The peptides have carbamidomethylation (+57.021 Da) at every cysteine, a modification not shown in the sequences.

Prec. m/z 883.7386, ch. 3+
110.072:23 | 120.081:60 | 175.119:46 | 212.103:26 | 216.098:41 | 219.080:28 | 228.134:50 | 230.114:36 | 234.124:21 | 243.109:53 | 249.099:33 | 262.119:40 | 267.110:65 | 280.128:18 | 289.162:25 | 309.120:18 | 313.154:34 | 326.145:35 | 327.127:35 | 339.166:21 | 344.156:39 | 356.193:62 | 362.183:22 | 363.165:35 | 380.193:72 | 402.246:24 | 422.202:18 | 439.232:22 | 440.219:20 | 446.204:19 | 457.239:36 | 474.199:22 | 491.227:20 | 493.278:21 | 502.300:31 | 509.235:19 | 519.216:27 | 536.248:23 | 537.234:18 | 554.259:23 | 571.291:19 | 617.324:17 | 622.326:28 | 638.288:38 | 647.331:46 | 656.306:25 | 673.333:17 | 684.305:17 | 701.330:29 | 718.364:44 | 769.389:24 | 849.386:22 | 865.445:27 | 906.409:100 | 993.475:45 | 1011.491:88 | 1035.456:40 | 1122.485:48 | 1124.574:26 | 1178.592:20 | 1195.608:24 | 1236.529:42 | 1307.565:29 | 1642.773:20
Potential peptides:
1. EHLIEFNQLAM(ox)ANSEGSDNMLNR [0.99]
Elemental formula: C109H173N33O40S2 | Calculated monoisotopic mass: 2648.1959 Da | Matched intensity: 59% | Backbone bonds with an ion: 18 of 22 | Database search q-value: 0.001 | Precursor neutral mass: 2648.194 Da
Annotated peaks: 906.41 = y8+ | 1011.49 = b8+ | 380.19 = b3+ | 267.11 = b2+ | 356.19 = internal NQL | 120.08 = imm(F) | 243.11 = internal NQ | 228.13 = internal LN | 1122.49 = y10+ | 647.33 = y5+ | 175.12 = y1+ | 993.48 = b8-H2O+ | 1236.53 = y11+ | 262.12 = internal FN | 1035.46 = y9+ | 249.10 = b2-H2O+ | 1307.57 = y12+ | 219.08 = internal AM(ox) | 622.33 = b5+ | 1124.57 = b9+ | 289.16 = y2+ | 402.25 = y3+ | 1195.61 = b10+ | 769.39 = b6+ | 110.07 = imm(H) | 849.39 = y7+ | 362.18 = b3-H2O+ | 474.20 = internal DNML | 234.12 = internal FN-CO | 493.28 = b4+ | 1178.59 = b10-NH3+

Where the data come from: The study covers Spodoptera frugiperda and Trichoplusia ni. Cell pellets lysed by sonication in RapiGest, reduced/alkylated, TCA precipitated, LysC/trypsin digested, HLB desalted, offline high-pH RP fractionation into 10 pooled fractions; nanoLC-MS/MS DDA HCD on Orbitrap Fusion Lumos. Experimental condition: strain: Sf21; material: cells; extract: tryptic peptides, high pH reversed-phase prefractionated; method: MaxQuant Andromeda peak list, HCD FTMS. The proteins underwent trypsin digestion. Where isotope peaks gave a fragment's charge, it was converted to its singly charged m/z.